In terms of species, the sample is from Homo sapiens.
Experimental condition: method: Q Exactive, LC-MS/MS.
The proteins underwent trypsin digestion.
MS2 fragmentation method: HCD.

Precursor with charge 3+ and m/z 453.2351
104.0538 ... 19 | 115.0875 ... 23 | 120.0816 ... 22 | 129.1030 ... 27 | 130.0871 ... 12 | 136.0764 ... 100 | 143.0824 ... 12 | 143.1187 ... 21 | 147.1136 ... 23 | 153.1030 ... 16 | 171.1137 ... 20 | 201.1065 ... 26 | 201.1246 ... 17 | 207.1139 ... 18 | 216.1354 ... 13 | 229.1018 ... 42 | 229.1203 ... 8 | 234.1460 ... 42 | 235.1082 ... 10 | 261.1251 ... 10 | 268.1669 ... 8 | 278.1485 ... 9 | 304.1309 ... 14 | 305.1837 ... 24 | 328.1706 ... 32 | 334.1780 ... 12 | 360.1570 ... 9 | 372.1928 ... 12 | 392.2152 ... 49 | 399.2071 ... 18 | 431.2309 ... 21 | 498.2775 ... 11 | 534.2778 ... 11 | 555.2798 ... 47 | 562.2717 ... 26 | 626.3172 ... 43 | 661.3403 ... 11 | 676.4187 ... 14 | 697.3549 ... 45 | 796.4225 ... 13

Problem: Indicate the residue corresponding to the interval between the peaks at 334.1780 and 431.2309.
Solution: Between the peaks lies a gap of 97.0529, matching proline (P), for which the residue mass is 97.0528.

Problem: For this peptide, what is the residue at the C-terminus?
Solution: Lysine, i.e. K.

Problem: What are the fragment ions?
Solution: 147.1136 is y1+, 234.1460 is y2+, 305.1837 is y3+, 392.2152 is y4+, 555.2798 is y5+, 626.3172 is y6+, 697.3549 is y7+, 796.4225 is y8+, 171.1137 is b2+, 334.1780 is b3+, 431.2309 is b4+, 562.2717 is b5+, 661.3403 is b6+, 129.1030 is y1-H2O+, 130.0871 is y1-NH3+, 216.1354 is y2-H2O+, 153.1030 is b2-H2O+, 143.1187 is a2+, 534.2778 is a5+, 115.0875 is AA-CO internal, 143.0824 is AA internal, 201.1065 is PM-CO internal, 207.1139 is AY-CO internal, 229.1018 is PM internal, 235.1082 is AY internal, 261.1251 is YP internal, 328.1706 is PMV internal, 399.2071 is PMVA internal, 104.0538 is Imm-M, 136.0764 is Imm-Y

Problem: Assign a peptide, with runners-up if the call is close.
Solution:
- VAYPMVAAYSASK: confident

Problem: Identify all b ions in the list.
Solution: b2, b3, b4, b5 and b6.

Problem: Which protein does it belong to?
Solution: 11-beta-hydroxysteroid dehydrogenase 1 (HSD11B1, P28845), residues 175 to 187.

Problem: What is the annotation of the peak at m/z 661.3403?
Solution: The m/z 661.3403 peak is b6+, meaning the first 6 residues (VAYPMV), charge 1+.